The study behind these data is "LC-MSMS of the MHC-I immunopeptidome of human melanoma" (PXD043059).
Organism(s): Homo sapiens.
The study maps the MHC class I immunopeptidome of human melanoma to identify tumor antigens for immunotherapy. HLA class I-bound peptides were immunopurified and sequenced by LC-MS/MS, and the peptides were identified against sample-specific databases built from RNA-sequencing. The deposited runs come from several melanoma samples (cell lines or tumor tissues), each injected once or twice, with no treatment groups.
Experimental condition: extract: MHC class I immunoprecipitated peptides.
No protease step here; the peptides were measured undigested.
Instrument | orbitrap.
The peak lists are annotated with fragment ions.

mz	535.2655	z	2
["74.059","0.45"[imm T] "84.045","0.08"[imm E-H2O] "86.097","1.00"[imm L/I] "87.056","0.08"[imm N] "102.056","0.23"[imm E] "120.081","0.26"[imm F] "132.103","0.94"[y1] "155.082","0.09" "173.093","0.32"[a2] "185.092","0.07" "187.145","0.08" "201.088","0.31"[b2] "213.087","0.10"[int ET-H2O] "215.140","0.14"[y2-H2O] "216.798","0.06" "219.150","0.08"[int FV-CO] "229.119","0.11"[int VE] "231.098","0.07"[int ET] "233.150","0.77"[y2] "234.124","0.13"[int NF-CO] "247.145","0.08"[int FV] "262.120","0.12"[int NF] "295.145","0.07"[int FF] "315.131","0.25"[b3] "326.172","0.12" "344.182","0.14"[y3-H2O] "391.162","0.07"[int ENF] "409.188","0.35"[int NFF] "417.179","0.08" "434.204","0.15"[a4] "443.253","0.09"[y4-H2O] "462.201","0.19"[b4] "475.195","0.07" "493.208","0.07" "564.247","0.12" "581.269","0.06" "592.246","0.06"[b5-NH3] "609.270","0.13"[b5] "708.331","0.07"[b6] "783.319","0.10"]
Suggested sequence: AENFFVETL (0.99)
Calculated monoisotopic mass: 1068.5128 Da
Precursor error: +3.4 ppm
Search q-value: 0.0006
Protein: FHF complex subunit HOOK-interacting protein 2B (FHIP2B, Q86V87)
Location: 369-377
Taxon: Homo sapiens